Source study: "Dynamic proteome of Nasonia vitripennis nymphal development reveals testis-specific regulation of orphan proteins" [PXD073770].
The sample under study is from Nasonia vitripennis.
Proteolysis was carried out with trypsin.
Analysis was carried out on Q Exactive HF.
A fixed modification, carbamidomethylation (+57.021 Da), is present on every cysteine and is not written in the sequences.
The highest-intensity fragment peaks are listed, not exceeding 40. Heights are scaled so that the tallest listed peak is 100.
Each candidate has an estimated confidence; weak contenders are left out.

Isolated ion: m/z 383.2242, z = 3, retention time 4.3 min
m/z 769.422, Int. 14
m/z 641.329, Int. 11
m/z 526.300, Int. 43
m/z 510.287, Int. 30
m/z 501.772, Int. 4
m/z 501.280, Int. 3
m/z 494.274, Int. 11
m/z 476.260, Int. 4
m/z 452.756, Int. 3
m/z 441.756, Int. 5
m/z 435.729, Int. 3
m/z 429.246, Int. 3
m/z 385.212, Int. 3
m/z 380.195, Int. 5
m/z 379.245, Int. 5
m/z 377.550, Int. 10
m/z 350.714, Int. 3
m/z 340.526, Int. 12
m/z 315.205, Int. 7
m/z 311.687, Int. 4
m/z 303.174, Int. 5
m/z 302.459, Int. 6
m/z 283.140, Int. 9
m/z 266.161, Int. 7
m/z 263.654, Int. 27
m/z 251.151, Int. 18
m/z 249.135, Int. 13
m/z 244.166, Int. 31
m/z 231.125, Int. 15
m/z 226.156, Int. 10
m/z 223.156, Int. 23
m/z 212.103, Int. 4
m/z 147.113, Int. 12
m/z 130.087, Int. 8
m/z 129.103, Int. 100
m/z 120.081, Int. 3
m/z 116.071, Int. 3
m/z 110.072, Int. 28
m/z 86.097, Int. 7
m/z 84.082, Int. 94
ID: KHIKDPNAPK
P(correct): 99%
PTMs: none
Calculated mass: 1146.6509 Da
Mass error: -0.1 ppm
Share of listed intensity explained: 94%
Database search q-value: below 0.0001
Fragment ions:
m/z 769.422, Int. 14 (y7)
m/z 641.329, Int. 11 (y6)
m/z 526.300, Int. 43 (y5)
m/z 510.287, Int. 30 (y9++)
m/z 501.772, Int. 4 (y9-NH3++)
m/z 501.280, Int. 3 (b9++)
m/z 494.274, Int. 11 (internal HIKD)
m/z 476.260, Int. 4 (?)
m/z 452.756, Int. 3 (b8++)
m/z 441.756, Int. 5 (y8++)
m/z 435.729, Int. 3 (?)
m/z 429.246, Int. 3 (y4)
m/z 385.212, Int. 3 (y7++)
m/z 380.195, Int. 5 (internal PNAP)
m/z 379.245, Int. 5 (b3)
m/z 377.550, Int. 10 (prec-NH3+++)
m/z 350.714, Int. 3 (?)
m/z 340.526, Int. 12 (y9+++)
m/z 315.205, Int. 7 (y3)
m/z 311.687, Int. 4 (b5++)
m/z 303.174, Int. 5 (b5-NH3++)
m/z 302.459, Int. 6 (?)
m/z 283.140, Int. 9 (internal PNA)
m/z 266.161, Int. 7 (b2)
m/z 263.654, Int. 27 (y5++)
m/z 251.151, Int. 18 (internal HI)
m/z 249.135, Int. 13 (b2-NH3)
m/z 244.166, Int. 31 (y2)
m/z 231.125, Int. 15 (?)
m/z 226.156, Int. 10 (y2-H2O)
m/z 223.156, Int. 23 (internal HI-CO)
m/z 212.103, Int. 4 (internal PN)
m/z 147.113, Int. 12 (y1)
m/z 130.087, Int. 8 (y1-NH3)
m/z 129.103, Int. 100 (y1-H2O)
m/z 120.081, Int. 3 (?)
m/z 116.071, Int. 3 (?)
m/z 110.072, Int. 28 (imm. H)
m/z 86.097, Int. 7 (imm. L/I)
m/z 84.082, Int. 94 (imm. K-NH3)